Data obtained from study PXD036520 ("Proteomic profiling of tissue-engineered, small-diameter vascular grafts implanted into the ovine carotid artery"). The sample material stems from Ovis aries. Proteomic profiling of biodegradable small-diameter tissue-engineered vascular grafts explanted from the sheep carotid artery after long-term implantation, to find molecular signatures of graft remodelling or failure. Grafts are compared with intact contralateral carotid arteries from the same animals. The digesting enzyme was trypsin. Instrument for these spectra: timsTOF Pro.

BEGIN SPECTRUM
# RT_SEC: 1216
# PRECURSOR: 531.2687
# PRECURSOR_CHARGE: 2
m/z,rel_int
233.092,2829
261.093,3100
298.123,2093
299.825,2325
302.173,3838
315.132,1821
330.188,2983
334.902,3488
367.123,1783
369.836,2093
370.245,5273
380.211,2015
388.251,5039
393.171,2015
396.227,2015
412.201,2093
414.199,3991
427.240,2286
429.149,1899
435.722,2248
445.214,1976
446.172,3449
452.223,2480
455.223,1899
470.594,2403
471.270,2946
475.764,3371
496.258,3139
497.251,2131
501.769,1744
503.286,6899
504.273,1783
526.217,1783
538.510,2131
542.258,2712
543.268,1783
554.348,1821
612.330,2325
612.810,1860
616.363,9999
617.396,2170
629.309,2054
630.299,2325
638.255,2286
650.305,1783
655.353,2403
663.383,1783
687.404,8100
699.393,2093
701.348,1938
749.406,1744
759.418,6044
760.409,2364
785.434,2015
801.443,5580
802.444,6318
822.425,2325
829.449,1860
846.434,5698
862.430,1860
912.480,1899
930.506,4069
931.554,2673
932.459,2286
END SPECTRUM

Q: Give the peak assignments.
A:
233.092,a2
261.093,b2
315.132,ENA internal
370.245,y3-H2O
388.251,y3
414.199,NALD internal
429.149,b4-NH3
446.172,b4
503.286,y4
616.363,y5
687.404,y6
801.443,y7
912.480,y8-H2O
930.506,y8

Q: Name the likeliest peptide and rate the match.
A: MENALDQLK
Confidence: high, 99%

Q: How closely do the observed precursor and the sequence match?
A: That is an error of +0.5 ppm, since the calculated m/z is 531.2684.

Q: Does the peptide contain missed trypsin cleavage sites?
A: None were missed.

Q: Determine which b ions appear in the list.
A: b2 and b4.